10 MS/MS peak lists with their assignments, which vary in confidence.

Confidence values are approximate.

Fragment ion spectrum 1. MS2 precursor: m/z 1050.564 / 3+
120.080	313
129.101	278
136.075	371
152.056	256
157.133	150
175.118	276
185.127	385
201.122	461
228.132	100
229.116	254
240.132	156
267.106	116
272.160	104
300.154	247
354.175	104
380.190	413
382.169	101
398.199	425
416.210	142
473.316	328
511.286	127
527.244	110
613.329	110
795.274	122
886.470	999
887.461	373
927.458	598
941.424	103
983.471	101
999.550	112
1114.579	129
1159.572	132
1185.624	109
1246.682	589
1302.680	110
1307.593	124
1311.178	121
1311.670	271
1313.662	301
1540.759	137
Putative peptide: GSISAIEPAVSVQSGLIQVQADIPNSDGKLR, probability 90%
Mods: none
Molecular formula: C135H229N39O47
Theoretical neutral mass: 3148.6728 Da
Cleavages seen: 10 of 30
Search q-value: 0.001
Species: Vibrio cholerae
Fragment annotation: 157.133 [int. AI-CO], 175.118 [y(1)], 185.127 [int. AI], 201.122 [int. SI], 228.132 [int. VQ], 229.116 [int. DI], 240.132 [b(3)-H2O], 272.160 [int. ISA], 300.154 [int. ADI], 398.199 [b(5)-H2O], 416.210 [b(5)], 473.316 [y(4)], 511.286 [b(6)-H2O], 886.470 [y(8)], 999.550 [y(9)], 1114.579 [y(10)], 1185.624 [y(11)], 1246.682 [y(24)²⁺], 1302.680 [y(25)-NH3²⁺], 1311.178 [y(25)²⁺], 1311.670 [y(25)²⁺ M+1], 1313.662 [y(12)]

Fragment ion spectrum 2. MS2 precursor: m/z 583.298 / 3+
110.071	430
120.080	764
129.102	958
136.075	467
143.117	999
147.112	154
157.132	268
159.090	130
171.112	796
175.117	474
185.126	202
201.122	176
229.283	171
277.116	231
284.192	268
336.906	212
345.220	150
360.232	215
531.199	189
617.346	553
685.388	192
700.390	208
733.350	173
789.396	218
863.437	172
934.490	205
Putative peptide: GLLASDQEAVM(+15.99)WAGKR, probability 90%
Mods: oxidation on M11
Molecular formula: C75H122N22O24S
Theoretical neutral mass: 1746.8723 Da
Cleavages seen: 6 of 15
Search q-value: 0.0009
Species: Vibrio cholerae
Fragment annotation: 143.117 [a(2)], 157.132 [int. LA-CO], 159.090 [Imm-W], 171.112 [b(2)], 175.117 [y(1)], 185.126 [int. LA], 284.192 [b(3)], 360.232 [y(3)], 617.346 [y(5)], 934.490 [y(8)]

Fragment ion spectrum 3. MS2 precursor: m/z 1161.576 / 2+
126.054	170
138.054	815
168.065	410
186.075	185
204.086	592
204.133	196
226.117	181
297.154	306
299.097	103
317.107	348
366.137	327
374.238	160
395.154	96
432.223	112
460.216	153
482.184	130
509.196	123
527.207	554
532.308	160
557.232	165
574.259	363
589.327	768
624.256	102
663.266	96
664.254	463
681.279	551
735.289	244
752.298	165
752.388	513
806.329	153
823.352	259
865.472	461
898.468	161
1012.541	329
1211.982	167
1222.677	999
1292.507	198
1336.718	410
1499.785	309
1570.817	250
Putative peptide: (-17.03)-QVSDNPGAAYNPLFLYGGTGLGK, probability 99%
Mods: cyclisation to pyroglutamate on the N-terminus
Molecular formula: C106H156N26O33
Theoretical neutral mass: 2321.1328 Da
Cleavages seen: 14 of 22
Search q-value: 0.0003
Species: Vibrio cholerae
Fragment annotation: 204.133 [y(2)], 226.117 [int. PGA], 297.154 [int. PGAA], 299.097 [int. SDN-H2O], 317.107 [int. SDN], 374.238 [y(4)], 395.154 [b(4)-H2O], 460.216 [int. PGAAY], 509.196 [b(5)-H2O], 527.207 [b(5)], 532.308 [y(6)], 574.259 [int. PGAAYN], 589.327 [y(7)], 624.256 [b(6)], 663.266 [b(7)-H2O], 664.254 [b(7)-NH3], 681.279 [b(7)], 735.289 [b(8)-NH3], 752.388 [y(8)], 806.329 [b(9)-NH3], 823.352 [b(9)], 865.472 [y(9)], 898.468 [y(18)²⁺], 1012.541 [y(10)], 1222.677 [y(12)], 1336.718 [y(13)], 1499.785 [y(14)], 1570.817 [y(15)]

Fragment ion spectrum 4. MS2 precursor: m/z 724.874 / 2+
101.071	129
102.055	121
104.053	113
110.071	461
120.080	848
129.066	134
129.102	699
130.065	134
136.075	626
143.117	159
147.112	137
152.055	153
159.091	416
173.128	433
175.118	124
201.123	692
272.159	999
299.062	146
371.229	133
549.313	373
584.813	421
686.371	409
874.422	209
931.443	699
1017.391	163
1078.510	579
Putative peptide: SLAVFGGVDEQAQK, probability 90%
Mods: none
Molecular formula: C63H101N17O22
Theoretical neutral mass: 1447.7307 Da
Cleavages seen: 6 of 13
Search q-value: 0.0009
Species: Vibrio cholerae
Fragment annotation: 101.071 [Imm-Q], 102.055 [Imm-E], 120.080 [Imm-F], 129.102 [y(1)-H2O], 147.112 [y(1)], 173.128 [a(2)], 201.123 [b(2)], 272.159 [b(3)], 371.229 [b(4)], 874.422 [y(8)], 931.443 [y(9)], 1078.510 [y(10)]

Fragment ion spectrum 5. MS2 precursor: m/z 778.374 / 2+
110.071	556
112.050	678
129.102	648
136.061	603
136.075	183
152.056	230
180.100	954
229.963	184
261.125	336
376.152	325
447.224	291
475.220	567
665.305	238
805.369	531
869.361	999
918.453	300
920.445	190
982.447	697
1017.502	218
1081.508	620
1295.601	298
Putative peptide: LM(+15.99)DVVIGM(+15.99)GASTDSK, probability 90%
Mods: oxidation on M2 and oxidation on M8
Molecular formula: C63H110N16O25S2
Theoretical neutral mass: 1554.7269 Da
Cleavages seen: 6 of 14
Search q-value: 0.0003
Species: Vibrio cholerae
Fragment annotation: 129.102 [y(1)-H2O], 261.125 [b(2)], 376.152 [b(3)], 447.224 [a(4)], 475.220 [b(4)], 665.305 [y(7)], 805.369 [y(9)-CH4SO], 869.361 [y(9)], 982.447 [y(10)], 1081.508 [y(11)], 1295.601 [y(13)]

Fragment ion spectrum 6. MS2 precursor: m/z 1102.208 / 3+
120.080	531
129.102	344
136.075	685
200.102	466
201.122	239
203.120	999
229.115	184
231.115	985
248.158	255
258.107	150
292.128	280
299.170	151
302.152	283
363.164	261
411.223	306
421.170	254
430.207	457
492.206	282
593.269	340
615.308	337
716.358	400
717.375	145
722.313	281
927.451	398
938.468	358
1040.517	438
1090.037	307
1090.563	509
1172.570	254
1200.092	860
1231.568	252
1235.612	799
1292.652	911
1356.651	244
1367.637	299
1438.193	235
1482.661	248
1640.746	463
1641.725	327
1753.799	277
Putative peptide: MVAQYEIAGYVGGLVLGTDHSAENITGFYTK, probability 99%
Mods: none
Molecular formula: C149H226N36O47S
Theoretical neutral mass: 3303.6122 Da
Cleavages seen: 17 of 30
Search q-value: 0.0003
Species: Vibrio cholerae
Fragment annotation: 120.080 [Imm-F], 129.102 [y(1)-H2O], 136.075 [Imm-Y], 200.102 [int. AQ], 203.120 [a(2)], 231.115 [b(2)], 248.158 [y(2)], 292.128 [int. QY], 299.170 [int. VAQ], 302.152 [b(3)], 363.164 [int. AQY], 411.223 [y(3)], 421.170 [int. QYE], 430.207 [b(4)], 492.206 [int. AQYE], 593.269 [b(5)], 615.308 [y(5)], 716.358 [y(6)], 722.313 [b(6)], 1040.517 [y(20)²⁺], 1090.037 [y(21)²⁺], 1172.570 [b(23)-H2O²⁺], 1200.092 [y(23)²⁺], 1235.612 [y(24)²⁺], 1356.651 [y(26)²⁺], 1367.637 [y(12)], 1438.193 [y(27)²⁺], 1482.661 [y(13)], 1640.746 [y(15)], 1753.799 [y(16)]

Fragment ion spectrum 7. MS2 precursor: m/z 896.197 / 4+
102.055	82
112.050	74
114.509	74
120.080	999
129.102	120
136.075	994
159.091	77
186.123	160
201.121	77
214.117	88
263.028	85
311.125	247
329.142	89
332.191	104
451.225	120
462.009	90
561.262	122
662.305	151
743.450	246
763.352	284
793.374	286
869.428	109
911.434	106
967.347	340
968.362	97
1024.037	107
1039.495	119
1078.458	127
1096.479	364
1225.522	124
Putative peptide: VRLNFLGKAEINDSLYGVGFYEGEFTTNDQGK, probability 90%
Mods: none
Molecular formula: C161H241N41O52
Theoretical neutral mass: 3580.7474 Da
Cleavages seen: 8 of 31
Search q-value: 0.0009
Species: Vibrio cholerae
Fragment annotation: 102.055 [Imm-E], 120.080 [Imm-F], 129.102 [y(1)-H2O], 136.075 [Imm-Y], 186.123 [y(2)-H2O], 201.121 [int. SL], 214.117 [int. GVG], 332.191 [y(3)], 561.262 [y(5)], 662.305 [y(6)], 743.450 [b(6)], 763.352 [y(7)], 1024.037 [b(19)²⁺], 1096.479 [y(10)], 1225.522 [y(11)]

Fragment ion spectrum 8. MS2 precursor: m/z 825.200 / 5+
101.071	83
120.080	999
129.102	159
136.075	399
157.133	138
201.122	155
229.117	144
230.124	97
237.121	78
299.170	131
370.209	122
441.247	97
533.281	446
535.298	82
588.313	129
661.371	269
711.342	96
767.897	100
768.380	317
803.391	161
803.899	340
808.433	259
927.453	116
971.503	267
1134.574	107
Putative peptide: LGQAAFTATYNNAETAKETSADNFAIDATYYFKPNFR, probability 75% or LGQAAFTATYNNAETAKETSANNFAIDATYYFKPNFR with an M+1 precursor, probability 10%
Fragment annotation for the first candidate: 101.071 [Imm-Q], 120.080 [Imm-F], 136.075 [Imm-Y], 201.122 [int. ID-CO], 229.117 [int. ID], 299.170 [b(3)], 370.209 [b(4)], 441.247 [b(5)], 533.281 [y(4)], 588.313 [b(6)], 661.371 [y(5)], 711.342 [y(11)²⁺], 767.897 [y(12)²⁺], 803.391 [y(13)²⁺], 808.433 [y(6)], 971.503 [y(7)], 1134.574 [y(8)]

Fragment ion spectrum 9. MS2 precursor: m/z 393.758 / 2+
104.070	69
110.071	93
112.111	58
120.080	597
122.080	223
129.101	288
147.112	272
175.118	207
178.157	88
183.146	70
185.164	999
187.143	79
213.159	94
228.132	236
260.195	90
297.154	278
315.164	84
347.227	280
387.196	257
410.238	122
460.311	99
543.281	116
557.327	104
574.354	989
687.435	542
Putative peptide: VINLSIK, probability 99%
Mods: none
Molecular formula: C36H67N9O10
Theoretical neutral mass: 785.5011 Da
Cleavages seen: 6 of 6
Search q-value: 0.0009
Species: Vibrio cholerae
Fragment annotation: 129.101 [y(1)-H2O], 147.112 [y(1)], 185.164 [a(2)], 213.159 [b(2)], 228.132 [int. IN], 260.195 [y(2)], 297.154 [int. NLS-H2O], 315.164 [int. NLS], 347.227 [y(3)], 460.311 [y(4)], 557.327 [y(5)-NH3], 574.354 [y(5)], 687.435 [y(6)]

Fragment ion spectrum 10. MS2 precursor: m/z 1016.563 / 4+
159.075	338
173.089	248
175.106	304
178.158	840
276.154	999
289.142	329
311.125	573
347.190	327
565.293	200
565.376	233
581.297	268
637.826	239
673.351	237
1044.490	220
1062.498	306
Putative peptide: QETM(+15.99)QTTLIVLAVSIVMALALWGIDGIM(+15.99)VRLVAFATGV, probability 35% or QETM(+15.99)QTTLIVLAVSIVM(+15.99)ALALWGIDGIMVRLVAFATGV, probability 20%
Fragment annotation for the first candidate: 159.075 [int. TG], 173.089 [int. AT], 175.106 [y(2)], 276.154 [y(3)], 347.190 [y(4)], 565.293 [y(6)], 1044.490 [b(9)-H2O], 1062.498 [b(9)]

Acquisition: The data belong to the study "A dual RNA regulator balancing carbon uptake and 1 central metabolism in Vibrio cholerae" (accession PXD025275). Species sampled: Vibrio cholerae O1 biovar El Tor str. N16961. enzyme=trypsin. Measured on Q Exactive Plus (HCD).